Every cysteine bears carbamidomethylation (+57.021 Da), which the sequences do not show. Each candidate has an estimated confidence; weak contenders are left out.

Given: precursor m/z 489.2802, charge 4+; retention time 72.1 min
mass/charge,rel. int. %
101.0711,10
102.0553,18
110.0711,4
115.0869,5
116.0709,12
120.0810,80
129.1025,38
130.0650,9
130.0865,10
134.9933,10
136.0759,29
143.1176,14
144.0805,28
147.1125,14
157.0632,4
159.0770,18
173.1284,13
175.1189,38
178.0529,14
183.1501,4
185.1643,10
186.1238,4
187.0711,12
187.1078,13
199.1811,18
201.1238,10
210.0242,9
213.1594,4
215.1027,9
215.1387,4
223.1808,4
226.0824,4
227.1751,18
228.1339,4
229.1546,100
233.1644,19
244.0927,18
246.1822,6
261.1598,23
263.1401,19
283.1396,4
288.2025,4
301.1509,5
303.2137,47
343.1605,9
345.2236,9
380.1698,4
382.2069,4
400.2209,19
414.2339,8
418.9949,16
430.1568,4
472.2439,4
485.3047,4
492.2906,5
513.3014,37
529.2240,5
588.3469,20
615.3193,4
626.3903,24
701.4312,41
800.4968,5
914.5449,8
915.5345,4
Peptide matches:
1. DGKVIIVDAENVLVADKR: 99%
PTMs: none
Theoretical neutral mass: 1953.0895 Da
Cleavages seen: 11 of 17
Precursor neutral mass: 1953.092 Da
Order not fixed by the main ion series: D1-K3, D8-E10, V14-D16
Annotation: 303.21 y(2), 701.43 y(6), 175.12 y(1), 513.30 b(5), 626.39 b(6), 588.35 y(5), 400.22 b(4), 102.06 Imm-E, 343.16 internal-ENV, 914.54 y(8), 414.23 internal-VADK, 301.15 b(3), 800.50 y(7), 485.30 a(5), 382.21 b(4)-H2O, 283.14 b(3)-H2O, 615.32 y(11)(2+), 472.24 y(4)-NH3, 430.16 internal-DAEN

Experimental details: The biological material was derived from Homo sapiens. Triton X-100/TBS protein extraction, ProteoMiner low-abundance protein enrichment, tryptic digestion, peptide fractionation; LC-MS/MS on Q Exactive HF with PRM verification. Sample details: material: colon tissue; method: LC-MS/MS, Q Exactive HF. For digestion, trypsin was used. Fragmentation was carried out by HCD.